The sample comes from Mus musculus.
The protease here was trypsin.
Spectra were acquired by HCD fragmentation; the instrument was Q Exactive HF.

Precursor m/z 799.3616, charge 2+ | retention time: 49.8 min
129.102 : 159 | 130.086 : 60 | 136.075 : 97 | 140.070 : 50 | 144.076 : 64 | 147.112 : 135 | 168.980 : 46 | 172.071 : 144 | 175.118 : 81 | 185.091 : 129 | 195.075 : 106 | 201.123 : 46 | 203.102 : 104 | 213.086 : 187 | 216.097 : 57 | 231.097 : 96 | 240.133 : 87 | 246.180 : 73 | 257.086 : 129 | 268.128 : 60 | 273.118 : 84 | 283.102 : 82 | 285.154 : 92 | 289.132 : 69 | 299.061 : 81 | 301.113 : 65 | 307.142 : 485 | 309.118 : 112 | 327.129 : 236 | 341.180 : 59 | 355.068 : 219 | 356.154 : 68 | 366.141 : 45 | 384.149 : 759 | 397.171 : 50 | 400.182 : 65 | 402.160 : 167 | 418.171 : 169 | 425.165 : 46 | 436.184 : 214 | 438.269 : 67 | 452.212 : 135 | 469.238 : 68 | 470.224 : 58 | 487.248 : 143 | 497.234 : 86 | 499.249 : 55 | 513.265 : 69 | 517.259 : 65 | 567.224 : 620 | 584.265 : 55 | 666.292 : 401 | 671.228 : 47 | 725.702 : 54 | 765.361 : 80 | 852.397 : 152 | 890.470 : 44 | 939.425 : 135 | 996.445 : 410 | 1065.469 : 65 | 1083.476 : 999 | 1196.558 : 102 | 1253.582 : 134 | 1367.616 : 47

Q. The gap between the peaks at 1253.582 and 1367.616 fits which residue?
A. The distance between the peaks is 114.034, which fits the residue mass of asparagine (N), 114.043.

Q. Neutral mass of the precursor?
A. 1596.709 Da, from (m/z − 1.00728) × 2.

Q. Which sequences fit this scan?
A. {"ETNGLSGSSVVMEC[+57.0215]K": "very strong, 99%"}

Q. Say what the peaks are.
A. y10 1083.476 | b4-H2O 384.149 | y4 567.224 | y2 307.142 | y9 996.445 | y5 666.292 | b3-H2O 327.129 | y3 436.184 | b2-H2O 213.086 | y3-H2O 418.171 | b4 402.160 | y1-H2O 129.102 | y7 852.397 | internal NG 172.071 | y1 147.112 | y8 939.425 | y12 1253.582 | a2 203.102 | y11 1196.558 | b2 231.097 | internal NGL 285.154 | b5-H2O 497.234 | internal TNG 273.118 | y6 765.361 | y2-H2O 289.132 | y10-H2O 1065.469 | internal NG-CO 144.076 | y1-NH3 130.086 | internal TN 216.097 | b6-H2O 584.265 | y13 1367.616 | internal LS 201.123

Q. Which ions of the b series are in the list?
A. b2 and b4.